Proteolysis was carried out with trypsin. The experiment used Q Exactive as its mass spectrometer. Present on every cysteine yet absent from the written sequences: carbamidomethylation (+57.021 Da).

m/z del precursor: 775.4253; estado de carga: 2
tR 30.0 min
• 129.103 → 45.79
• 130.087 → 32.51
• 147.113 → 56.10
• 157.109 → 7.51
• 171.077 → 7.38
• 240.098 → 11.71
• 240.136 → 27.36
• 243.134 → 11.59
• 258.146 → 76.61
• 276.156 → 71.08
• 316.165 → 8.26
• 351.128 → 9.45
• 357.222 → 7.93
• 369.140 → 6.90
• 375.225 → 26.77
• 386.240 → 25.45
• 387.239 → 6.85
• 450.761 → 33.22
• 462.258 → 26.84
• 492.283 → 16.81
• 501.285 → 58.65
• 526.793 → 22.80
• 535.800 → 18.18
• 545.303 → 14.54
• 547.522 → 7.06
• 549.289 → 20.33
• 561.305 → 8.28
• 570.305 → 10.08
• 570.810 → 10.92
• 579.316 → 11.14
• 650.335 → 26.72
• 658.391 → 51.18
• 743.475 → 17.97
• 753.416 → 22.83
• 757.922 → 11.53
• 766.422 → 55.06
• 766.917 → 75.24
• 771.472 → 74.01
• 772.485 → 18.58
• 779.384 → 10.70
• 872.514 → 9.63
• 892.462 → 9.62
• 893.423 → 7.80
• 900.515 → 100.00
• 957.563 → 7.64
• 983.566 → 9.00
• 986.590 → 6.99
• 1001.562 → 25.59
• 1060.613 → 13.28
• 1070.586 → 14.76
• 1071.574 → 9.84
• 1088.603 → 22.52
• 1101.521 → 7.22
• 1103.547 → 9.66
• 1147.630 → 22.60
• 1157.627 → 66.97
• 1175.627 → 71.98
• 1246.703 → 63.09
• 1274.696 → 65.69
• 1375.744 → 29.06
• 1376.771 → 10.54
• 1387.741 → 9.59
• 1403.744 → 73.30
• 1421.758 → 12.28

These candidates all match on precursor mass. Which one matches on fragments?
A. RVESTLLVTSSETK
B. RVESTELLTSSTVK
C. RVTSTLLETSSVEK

RVTSTLLETSSVEK, candidate C. The number of matched b and y ions is 2 for A, 2 for B and 21 for C.

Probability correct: 99%
Peak annotations:
ion	m/z
y1-18	129.103
y1-17	130.087
y1	147.113
internal LE	243.134
y2-18	258.146
y2	276.156
b3	357.222
y3	375.225
b7(2+)	386.240
b8(2+)	450.761
y4	462.258
b9-18(2+)	492.283
b9(2+)	501.285
b10-18(2+)	535.800
b5	545.303
y5	549.289
b11-18(2+)	579.316
y6	650.335
b6	658.391
a7	743.475
precursor-18(2+)	766.422
precursor-17(2+)	766.917
b7	771.472
y7	779.384
y8	892.462
b8	900.515
b9	1001.562
b10-18	1070.586
b10-17	1071.574
b10	1088.603
a11	1147.630
b11-18	1157.627
b11	1175.627
a12	1246.703
b12	1274.696
y13-18	1375.744
b13	1403.744